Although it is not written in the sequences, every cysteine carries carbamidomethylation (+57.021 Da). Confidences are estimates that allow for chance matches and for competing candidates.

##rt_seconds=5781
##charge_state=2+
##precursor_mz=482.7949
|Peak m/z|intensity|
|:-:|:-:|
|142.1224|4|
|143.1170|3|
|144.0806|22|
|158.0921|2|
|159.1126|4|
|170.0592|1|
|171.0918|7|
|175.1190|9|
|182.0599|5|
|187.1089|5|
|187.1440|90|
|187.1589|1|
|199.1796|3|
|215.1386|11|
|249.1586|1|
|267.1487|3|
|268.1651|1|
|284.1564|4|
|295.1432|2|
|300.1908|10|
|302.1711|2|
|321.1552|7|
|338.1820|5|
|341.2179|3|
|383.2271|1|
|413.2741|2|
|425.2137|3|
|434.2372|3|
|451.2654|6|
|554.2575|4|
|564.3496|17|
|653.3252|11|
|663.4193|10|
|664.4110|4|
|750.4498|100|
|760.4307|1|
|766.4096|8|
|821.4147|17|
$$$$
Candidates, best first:
1. TISVLIYR [firm]
Modifications: none | Chemical formula: C45H77N11O12 | Precursor error: -0.1 ppm | Backbone bonds with an ion: 6 of 7 | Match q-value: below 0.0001 | Organism: Bdellovibrio bacteriovorus | Neutral mass: 963.575 Da | Residues whose order the peaks leave open: T1-I2
Explained peaks: 158.0921: y1-NH3 | 159.1126: internal SV-CO | 175.1190: y1 | 187.1089: internal SV | 187.1440: a2 | 215.1386: b2 | 284.1564: b3-H2O | 300.1908: internal ISV | 302.1711: b3 | 321.1552: y2-NH3 | 338.1820: y2 | 383.2271: b4-H2O | 413.2741: internal ISVL | 434.2372: y3-NH3 | 451.2654: y3 | 564.3496: y4 | 663.4193: y5 | 750.4498: y6

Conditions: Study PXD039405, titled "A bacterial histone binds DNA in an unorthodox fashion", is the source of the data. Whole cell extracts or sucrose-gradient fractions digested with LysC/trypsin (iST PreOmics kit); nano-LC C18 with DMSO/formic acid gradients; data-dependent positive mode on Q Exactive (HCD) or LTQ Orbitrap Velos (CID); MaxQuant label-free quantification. Recorded for this sample: organism: Bdellovibrio bacteriovorus; material: cells; extract: whole cell extract; method: Q Exactive, HCD, 120 min gradient. The enzyme used for digestion was trypsin. The technique used to fragment the peptides was HCD.